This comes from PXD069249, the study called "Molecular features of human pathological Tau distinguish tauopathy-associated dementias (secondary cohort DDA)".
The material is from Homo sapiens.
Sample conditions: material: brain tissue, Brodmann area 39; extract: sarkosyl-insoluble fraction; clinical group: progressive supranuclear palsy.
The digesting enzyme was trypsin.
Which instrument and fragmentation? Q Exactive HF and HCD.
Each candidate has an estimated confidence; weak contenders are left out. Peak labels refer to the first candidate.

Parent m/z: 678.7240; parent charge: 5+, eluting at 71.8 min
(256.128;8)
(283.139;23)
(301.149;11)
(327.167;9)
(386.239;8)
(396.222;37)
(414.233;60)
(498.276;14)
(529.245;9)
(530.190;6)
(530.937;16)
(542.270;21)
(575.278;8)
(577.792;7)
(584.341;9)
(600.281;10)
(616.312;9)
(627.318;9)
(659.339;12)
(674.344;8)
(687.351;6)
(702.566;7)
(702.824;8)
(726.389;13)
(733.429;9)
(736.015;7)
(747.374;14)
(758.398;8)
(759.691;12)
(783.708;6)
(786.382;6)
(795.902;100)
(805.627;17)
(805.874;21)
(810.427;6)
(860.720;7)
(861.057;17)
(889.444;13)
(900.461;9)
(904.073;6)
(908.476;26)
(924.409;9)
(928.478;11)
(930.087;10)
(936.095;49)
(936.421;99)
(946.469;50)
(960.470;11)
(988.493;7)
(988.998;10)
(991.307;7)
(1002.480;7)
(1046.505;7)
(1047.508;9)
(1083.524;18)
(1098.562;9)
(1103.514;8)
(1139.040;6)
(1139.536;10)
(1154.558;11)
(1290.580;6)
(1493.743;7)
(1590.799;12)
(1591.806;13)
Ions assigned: 498.276 y4, 627.318 y5, 726.389 y6, 889.444 y7, 946.469 y8, 1083.524 y9, 542.270 y9²⁺, 1154.558 y10, 577.792 y10²⁺, 1493.743 y13, 747.374 y13²⁺, 1590.799 y14, 795.902 y14²⁺, 530.937 y14³⁺, 908.476 y16²⁺, 988.493 y18²⁺, 1103.514 y20²⁺, 736.015 y20³⁺, 1139.040 y21²⁺, 759.691 y21³⁺, 1290.580 y23²⁺, 860.720 y23³⁺, 936.095 y25³⁺, 584.341 b6, 810.427 b8, 301.149 GDK internal, 414.233 GDKL internal, 530.190 PEC(+71.04)E internal, 861.057 y23³⁺ iso1, 988.998 y18²⁺ iso1, 1139.536 y21²⁺ iso1, 1591.806 y14 iso1
First choice: AVGDKLPEC(+71.04)EADDGCPKPPEIAHGYVEHSVR
Reliability: 0.70
Neutral mass: 3388.584 Da